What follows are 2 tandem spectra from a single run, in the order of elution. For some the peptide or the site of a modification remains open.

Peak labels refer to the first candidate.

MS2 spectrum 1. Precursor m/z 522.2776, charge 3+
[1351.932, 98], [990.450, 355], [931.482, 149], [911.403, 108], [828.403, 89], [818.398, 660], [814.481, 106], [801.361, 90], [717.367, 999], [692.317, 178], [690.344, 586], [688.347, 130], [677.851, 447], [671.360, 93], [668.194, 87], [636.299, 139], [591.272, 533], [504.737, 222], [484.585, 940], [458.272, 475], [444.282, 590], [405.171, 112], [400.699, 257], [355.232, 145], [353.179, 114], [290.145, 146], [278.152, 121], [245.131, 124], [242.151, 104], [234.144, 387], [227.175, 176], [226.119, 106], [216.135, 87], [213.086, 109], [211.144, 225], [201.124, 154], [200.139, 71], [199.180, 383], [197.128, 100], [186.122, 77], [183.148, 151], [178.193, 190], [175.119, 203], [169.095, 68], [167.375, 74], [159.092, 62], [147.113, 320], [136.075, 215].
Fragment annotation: -
Peptide call: unknown
Seems to contain ions of: LLQVSVDDR [z=2] - 175.119 y1; 227.175 b2; 290.145 y2; 355.232 b3; 405.171 y3; 591.272 y5; 690.344 y6; 818.398 y7; 931.482 y8

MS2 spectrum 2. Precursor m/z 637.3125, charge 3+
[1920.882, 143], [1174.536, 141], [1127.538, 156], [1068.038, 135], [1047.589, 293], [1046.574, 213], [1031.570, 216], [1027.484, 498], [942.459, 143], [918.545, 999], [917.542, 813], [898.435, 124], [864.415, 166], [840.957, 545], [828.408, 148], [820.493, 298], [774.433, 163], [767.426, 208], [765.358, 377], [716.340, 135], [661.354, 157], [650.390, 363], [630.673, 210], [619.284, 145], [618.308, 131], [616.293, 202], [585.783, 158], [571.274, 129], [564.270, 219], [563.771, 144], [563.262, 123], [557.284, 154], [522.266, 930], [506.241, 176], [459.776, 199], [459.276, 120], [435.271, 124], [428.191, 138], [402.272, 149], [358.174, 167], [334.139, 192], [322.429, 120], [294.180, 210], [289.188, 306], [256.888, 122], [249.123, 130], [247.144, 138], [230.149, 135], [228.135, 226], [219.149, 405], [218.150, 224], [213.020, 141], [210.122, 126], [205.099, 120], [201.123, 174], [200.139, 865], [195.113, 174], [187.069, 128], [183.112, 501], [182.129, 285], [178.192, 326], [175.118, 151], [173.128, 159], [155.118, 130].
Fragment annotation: -
Peptide call: no reliable match

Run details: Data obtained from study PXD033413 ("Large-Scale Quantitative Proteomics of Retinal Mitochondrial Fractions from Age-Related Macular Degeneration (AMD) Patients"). The sample was taken from Homo sapiens. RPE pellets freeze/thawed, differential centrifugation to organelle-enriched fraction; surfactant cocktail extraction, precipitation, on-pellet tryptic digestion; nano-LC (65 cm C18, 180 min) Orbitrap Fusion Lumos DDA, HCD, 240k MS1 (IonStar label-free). Sample details: material: retinal pigment epithelium, organelle-enriched fraction; clinical group: no AMD (Minnesota Grading System stage 1). Digested with trypsin. Instrument: Orbitrap Fusion Lumos.